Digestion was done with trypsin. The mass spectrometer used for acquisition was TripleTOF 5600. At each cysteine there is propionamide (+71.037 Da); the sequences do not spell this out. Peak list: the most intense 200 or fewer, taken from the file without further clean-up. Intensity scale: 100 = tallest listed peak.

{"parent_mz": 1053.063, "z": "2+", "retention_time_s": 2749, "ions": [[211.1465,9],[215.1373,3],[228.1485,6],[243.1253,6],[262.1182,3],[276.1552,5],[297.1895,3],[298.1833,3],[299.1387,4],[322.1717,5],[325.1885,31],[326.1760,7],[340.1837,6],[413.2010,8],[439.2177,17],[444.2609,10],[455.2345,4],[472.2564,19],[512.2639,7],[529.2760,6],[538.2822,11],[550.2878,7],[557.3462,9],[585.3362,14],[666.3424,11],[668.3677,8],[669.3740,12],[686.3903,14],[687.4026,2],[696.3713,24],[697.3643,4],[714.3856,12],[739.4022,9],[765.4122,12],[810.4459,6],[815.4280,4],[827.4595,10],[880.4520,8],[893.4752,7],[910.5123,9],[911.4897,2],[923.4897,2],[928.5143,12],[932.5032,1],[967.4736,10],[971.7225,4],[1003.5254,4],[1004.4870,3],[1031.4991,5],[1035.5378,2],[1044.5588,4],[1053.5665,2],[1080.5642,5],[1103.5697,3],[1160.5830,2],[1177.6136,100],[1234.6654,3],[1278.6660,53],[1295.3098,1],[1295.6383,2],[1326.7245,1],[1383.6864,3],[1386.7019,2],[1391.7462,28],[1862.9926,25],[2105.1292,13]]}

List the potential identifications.
#1 ELPLNFLTPLSDVQVYEK | near certain, 99%

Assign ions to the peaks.
a2 215.1373; int NF 262.1182; y2 276.1552; b3-H2O 322.1717; int PLN 325.1885; b3 340.1837; int PLSD 413.2010; y3 439.2177; int PLNF 472.2564; y4 538.2822; b5-NH3 550.2878; int PLNFL 585.3362; y5 666.3424; a6 686.3903; y12++ 696.3713; b6-NH3 697.3643; b6 714.3856; y6 765.4122; b7-NH3 810.4459; b7 827.4595; y7 880.4520; b8-H2O 910.5123; b8-NH3 911.4897; y16-NH3++ 923.4897; b8 928.5143; y8 967.4736; parent-NH3++ 1044.5588; y9 1080.5642; y10-NH3 1160.5830; y10 1177.6136; y11 1278.6660; y12 1391.7462; y16 1862.9926; parent 2105.1292